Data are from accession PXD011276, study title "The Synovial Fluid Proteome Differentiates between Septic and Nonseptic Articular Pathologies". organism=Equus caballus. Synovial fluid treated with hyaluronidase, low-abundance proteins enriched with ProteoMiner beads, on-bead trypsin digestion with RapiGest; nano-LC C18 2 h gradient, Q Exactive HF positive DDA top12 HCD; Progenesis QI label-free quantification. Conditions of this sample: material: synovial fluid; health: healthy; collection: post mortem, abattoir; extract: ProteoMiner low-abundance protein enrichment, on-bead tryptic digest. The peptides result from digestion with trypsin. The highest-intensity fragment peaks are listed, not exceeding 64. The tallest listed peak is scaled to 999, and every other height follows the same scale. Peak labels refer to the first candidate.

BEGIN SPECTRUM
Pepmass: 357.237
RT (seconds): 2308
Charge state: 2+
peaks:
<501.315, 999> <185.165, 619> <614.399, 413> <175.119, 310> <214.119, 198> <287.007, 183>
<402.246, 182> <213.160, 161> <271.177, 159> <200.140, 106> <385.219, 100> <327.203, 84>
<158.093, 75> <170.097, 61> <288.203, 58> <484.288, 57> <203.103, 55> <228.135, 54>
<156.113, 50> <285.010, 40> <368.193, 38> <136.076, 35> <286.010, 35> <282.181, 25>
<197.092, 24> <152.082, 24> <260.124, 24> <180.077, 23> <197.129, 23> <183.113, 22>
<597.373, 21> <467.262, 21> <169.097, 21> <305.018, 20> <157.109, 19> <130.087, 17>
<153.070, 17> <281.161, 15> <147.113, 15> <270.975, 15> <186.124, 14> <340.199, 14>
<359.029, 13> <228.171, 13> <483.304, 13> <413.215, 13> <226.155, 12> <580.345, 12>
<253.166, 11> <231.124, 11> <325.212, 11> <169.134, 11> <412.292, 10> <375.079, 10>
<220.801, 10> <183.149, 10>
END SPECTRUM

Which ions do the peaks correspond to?
175.119 = y1 +R, 288.203 = y2 +L, 402.246 = y4 +GG, 501.315 = y5 +V, 614.399 = y6 +L, 213.160 = b2 +VL, 157.109 = y1-H2O, 158.093 = y1-NH3, 271.177 = y2-NH3, 385.219 = y4-NH3, 484.288 = y5-NH3, 597.373 = y6-NH3, 185.165 = a2, 214.119 = int. VGG, 228.135 = int. GGL, 327.203 = int. LVGG

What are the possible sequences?
VLVGGLR (confidence 99%)

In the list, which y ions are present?
y1, y2, y4, y5 and y6.

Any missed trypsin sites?
No missed cleavages.

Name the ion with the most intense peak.
m/z 501.315 represents y5, namely the last 5 residues (VGGLR), charge 1+.

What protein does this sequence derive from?
Ephrin type-B receptor 6 (EPHB6, A0A3Q2HJF9), residues 435 to 441.